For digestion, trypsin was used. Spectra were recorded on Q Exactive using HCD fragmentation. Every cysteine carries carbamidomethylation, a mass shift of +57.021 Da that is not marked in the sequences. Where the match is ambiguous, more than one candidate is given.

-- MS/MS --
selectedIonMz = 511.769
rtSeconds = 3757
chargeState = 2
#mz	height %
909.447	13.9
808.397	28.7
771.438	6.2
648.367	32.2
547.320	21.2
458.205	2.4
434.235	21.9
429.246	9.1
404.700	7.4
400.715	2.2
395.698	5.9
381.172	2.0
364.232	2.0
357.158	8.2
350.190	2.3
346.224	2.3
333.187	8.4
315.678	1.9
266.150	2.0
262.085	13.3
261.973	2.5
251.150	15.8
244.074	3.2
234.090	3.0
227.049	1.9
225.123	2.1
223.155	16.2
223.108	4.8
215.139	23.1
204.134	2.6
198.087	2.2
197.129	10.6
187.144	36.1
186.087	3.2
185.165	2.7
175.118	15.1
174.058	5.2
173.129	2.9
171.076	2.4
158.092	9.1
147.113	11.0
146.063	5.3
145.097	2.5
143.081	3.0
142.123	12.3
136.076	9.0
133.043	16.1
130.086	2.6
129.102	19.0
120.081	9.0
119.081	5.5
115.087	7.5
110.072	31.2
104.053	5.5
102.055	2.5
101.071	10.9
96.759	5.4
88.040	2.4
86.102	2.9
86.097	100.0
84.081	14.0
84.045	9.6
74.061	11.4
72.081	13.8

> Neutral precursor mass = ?
1021.523 Da, found by subtracting 1.00728 from the m/z and multiplying the difference by 2.

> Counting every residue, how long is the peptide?
It contains 9 residues.

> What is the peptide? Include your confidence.
ITCTITGTR (firm)

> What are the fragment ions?
74.06: imm. T, 86.10: imm. L/I, 133.04: imm. C(cam), 158.09: y1-NH3, 175.12: y1, 187.14: a2, 197.13: b2-H2O, 215.14: b2, 234.09: int TC-CO, 244.07: int TC-H2O, 262.09: int TC, 315.68: y6-H2O++, 333.19: y3, 357.16: b3-H2O, 395.70: y7-H2O++, 404.70: y7++, 434.24: y4, 458.21: b4-H2O, 547.32: y5, 648.37: y6, 808.40: y7, 909.45: y8

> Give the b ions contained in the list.
b2.